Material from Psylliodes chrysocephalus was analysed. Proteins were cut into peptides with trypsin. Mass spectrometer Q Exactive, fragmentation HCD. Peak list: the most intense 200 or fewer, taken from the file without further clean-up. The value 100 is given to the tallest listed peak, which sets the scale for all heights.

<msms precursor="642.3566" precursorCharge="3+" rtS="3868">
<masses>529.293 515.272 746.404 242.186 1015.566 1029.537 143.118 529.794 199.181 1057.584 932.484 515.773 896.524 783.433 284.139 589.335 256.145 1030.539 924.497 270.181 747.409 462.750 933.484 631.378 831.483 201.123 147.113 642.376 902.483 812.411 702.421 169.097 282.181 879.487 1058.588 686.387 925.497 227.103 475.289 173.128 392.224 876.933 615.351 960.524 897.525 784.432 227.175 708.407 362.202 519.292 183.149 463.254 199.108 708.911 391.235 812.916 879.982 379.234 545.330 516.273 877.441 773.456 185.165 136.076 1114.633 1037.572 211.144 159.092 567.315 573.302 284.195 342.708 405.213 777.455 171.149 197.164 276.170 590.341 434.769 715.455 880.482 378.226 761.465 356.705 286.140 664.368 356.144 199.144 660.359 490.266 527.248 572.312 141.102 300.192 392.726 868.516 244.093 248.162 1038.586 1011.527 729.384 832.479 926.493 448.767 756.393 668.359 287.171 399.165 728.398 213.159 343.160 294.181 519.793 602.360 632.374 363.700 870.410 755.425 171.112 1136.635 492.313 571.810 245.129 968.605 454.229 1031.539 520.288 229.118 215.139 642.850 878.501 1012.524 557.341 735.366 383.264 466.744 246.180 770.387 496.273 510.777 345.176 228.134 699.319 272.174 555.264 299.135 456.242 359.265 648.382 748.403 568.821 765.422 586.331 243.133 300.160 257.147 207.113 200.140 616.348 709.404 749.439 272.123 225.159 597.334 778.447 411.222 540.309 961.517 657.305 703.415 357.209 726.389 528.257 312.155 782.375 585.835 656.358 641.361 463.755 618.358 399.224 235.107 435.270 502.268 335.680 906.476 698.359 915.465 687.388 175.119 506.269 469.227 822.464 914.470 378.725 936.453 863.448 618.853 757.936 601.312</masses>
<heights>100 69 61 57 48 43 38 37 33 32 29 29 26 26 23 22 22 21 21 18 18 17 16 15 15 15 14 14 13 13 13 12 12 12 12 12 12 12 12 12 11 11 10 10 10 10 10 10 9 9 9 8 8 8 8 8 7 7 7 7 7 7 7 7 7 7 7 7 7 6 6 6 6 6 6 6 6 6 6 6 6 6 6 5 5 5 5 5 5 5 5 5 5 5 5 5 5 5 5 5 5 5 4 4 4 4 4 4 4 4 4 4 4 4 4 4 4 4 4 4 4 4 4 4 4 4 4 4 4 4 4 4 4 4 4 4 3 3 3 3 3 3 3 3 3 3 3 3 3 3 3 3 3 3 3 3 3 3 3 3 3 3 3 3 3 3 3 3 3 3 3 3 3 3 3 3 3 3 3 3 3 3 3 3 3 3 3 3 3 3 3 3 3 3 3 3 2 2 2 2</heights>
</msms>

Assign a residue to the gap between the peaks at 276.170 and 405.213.
The gap comes to 129.043. The residue that fits is glutamate (E), residue mass 129.043.

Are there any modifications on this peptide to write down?
Yes (deamidation on N11).

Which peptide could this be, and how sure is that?
FKEPLPALPWN[Deamidated]GVLNTK
Estimated probability: 99%
Also possible: none

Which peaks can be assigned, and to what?
y(1): 147.113
immonium W: 159.092
y(2): 248.162
GVL internal: 270.181
N[Deamidated]GV internal: 272.123
b(2): 276.170
LPA internal: 282.181
y(3)-NH3: 345.176
b(6)^2+: 356.705
b(6)^2+ isotope: 357.209
y(3): 362.202
PLPA internal: 379.234
b(7)^2+: 392.224
b(7)^2+ isotope: 392.726
PWN[Deamidated] internal: 399.165
b(3): 405.213
b(8)^2+: 448.767
y(8)^2+: 466.744
y(4): 475.289
b(4): 502.268
y(9)-H2O^2+: 506.269
y(9)^2+: 515.272
y(9)^2+ isotope: 515.773
y(9)^2+ 2nd isotope: 516.273
y(10)^2+: 571.810
y(10)^2+ isotope: 572.312
b(5)-H2O: 597.334
b(5): 615.351
y(6): 631.378
y(7)-H2O: 728.398
y(7)-NH3: 729.384
y(7): 746.404
y(7) isotope: 747.409
b(7): 783.433
b(7) isotope: 784.432
b(8): 896.524
b(8) isotope: 897.525
y(8)-H2O: 914.470
y(8)-NH3: 915.465
y(8): 932.484
y(8) isotope: 933.484
y(9)-H2O: 1011.527
y(9)-H2O isotope: 1012.524
y(9): 1029.537
y(9) isotope: 1030.539
y(9) 2nd isotope: 1031.539